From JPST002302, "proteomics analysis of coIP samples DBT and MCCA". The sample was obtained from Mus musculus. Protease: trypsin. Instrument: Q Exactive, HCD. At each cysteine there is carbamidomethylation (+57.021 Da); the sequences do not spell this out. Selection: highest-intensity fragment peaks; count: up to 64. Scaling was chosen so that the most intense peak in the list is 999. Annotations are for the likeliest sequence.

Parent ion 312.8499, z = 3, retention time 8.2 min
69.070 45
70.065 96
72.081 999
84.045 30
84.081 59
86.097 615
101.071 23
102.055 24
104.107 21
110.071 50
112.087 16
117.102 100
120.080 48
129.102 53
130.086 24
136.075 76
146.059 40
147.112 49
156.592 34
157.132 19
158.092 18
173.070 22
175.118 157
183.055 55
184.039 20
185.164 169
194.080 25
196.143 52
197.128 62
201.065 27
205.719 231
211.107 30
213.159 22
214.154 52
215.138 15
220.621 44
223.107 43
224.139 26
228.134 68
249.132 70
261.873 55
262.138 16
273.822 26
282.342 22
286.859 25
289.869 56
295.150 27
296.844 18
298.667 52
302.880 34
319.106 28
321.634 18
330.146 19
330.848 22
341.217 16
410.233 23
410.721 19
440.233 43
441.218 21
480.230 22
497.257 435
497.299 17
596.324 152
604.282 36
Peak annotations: 72.081 = imm. V, 84.045 = imm. Q-NH3, 86.097 = imm. L/I, 101.071 = imm. Q, 110.071 = imm. H, 112.087 = imm. R-NH3, 156.592 = y2 2+, 158.092 = y1-NH3, 175.118 = y1, 185.164 = internal LV-CO, 211.107 = b2-NH3, 213.159 = internal LV, 220.621 = y4 2+, 228.134 = b2, 249.132 = y5 2+, 295.150 = y2-NH3, 298.667 = y6 2+, 341.217 = b3, 410.721 = y8-NH3 2+, 440.233 = y4, 480.230 = y5-NH3, 497.257 = y5, 596.324 = y6
Top candidate: VQLVGGAHR (confident, 99%)
Mods: none | Chemical formula: C40H69N15O11 | Precursor mass error: -2.4 ppm | Matched intensity: 64% | Measured neutral mass: 935.528 Da | Order taken from the database: V1-Q2, G6-A7